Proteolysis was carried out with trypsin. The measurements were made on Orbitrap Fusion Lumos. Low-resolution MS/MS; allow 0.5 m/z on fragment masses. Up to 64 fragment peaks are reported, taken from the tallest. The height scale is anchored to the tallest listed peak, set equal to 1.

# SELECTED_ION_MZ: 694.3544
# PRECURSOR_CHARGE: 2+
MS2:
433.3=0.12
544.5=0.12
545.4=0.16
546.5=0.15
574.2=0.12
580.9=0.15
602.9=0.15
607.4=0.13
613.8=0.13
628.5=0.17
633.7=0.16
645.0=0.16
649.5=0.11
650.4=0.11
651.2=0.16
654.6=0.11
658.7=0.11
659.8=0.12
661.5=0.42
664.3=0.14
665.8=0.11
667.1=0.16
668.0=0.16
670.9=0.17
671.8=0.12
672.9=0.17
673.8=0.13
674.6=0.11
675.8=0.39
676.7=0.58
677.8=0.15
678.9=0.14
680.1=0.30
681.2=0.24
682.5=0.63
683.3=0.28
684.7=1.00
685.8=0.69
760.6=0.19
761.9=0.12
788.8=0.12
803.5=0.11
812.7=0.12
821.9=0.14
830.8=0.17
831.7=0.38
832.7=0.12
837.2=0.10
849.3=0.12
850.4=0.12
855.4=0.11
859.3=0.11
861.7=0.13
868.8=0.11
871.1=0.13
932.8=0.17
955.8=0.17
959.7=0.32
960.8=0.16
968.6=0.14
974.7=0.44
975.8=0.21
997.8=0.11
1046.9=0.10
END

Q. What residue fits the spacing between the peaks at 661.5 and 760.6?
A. It works out to 99.1, which fits valine (V) (residue mass 99.1).

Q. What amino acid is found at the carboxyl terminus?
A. R = arginine.

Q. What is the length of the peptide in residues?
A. A total of 13 residues.

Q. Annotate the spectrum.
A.
661.5	y6
760.6	y7 +V
831.7	y8 +A
959.7	y9 +Q
651.2	y12++ +PLM
628.5	b6
955.8	b9 +VDL
832.7	y8 13C
960.8	y9 13C

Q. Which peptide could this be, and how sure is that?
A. SPLMQAVDLSGNR
How sure: firm, 99%

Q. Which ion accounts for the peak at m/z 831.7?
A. At m/z 831.7: y8, corresponding to the last 8 residues (AVDLSGNR), charge 1+.

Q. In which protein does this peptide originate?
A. Protein kinase domain-containing protein (SELMODRAFT_105194, D8RZ54), residues 149 to 161 (other genes whose proteins hold it: 1).

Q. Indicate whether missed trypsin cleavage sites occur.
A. Missed cleavages: none.